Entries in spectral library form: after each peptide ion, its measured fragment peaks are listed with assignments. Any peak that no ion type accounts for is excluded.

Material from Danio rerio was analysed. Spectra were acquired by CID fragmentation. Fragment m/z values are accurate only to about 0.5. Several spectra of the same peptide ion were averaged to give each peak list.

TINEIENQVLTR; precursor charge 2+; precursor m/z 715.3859
276.00|38(y2) 389.20|52(y3) 390.20|19(y3 isotope) 440.20|16(b4-18) 458.20|17(b4) 488.40|45(y4) 553.20|19(b5-18) 571.40|21(b5)
599.40|21(y5-17 or y10-18^2+) 608.40|46(y10^2+) 616.40|25(y5) 665.00|15(y11^2+) 682.40|20(b6-18) 700.40|21(b6) 706.40|79(precursor-18^2+) 730.40|50(y6)
731.40|19(y6 isotope) 859.60|100(y7) 860.60|57(y7 isotope) 925.40|17(b8-17) 942.40|17(b8) 972.60|57(y8) 973.60|28(y8 isotope) 1023.40|19(b9-18)
1024.60|25(b9-17) 1025.40|16(b9-17 isotope) 1041.60|30(b9) 1042.60|17(b9 isotope) 1136.60|18(b10-18) 1137.60|20(b10-17) 1138.60|17(b10-17 isotope) 1154.60|29(b10)
1155.60|20(b10 isotope) 1215.60|19(y10) 1216.60|17(y10 isotope) 1255.60|18(b11)
Conf.: 0.99

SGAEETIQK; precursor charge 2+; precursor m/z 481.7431
145.00|6(b2) 147.00|10(y1) 216.00|20(b3) 275.20|12(y2) 327.20|8(b4-18) 345.20|27(b4) 388.20|19(y3) 389.20|6(y3 isotope)
409.80|42(y7^2+) 429.20|6(y8-18^2+) 438.20|10(y8^2+) 456.20|11(b5-18) 472.80|64(precursor-18^2+) 489.40|34(y4) 600.40|16(y5-18) 618.40|100(y5)
619.40|26(y5 isotope) 670.40|17(b7-18) 671.40|7(b7-18 isotope) 747.40|80(y6) 748.40|16(y6 isotope) 798.40|19(b8-18) 816.40|21(b8) 817.40|10(b8 isotope)
818.40|31(y7)
Conf.: 0.99

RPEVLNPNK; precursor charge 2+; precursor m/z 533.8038
340.20|8(y3-18) 341.20|18(y3-17) 358.20|19(y3) 365.20|7(b3-18) 383.20|8(b3) 482.40|7(b4) 524.80|40(precursor-18^2+) 595.40|22(b5)
596.40|7(b5 isotope) 681.40|5(a6) 684.40|9(y6) 691.40|12(b6-18) 692.40|21(b6-17) 693.40|8(b6-17 isotope) 709.40|100(b6) 710.40|48(b6 isotope)
813.40|7(y7) 910.60|7(y8) 920.60|17(b8)
Conf.: 0.99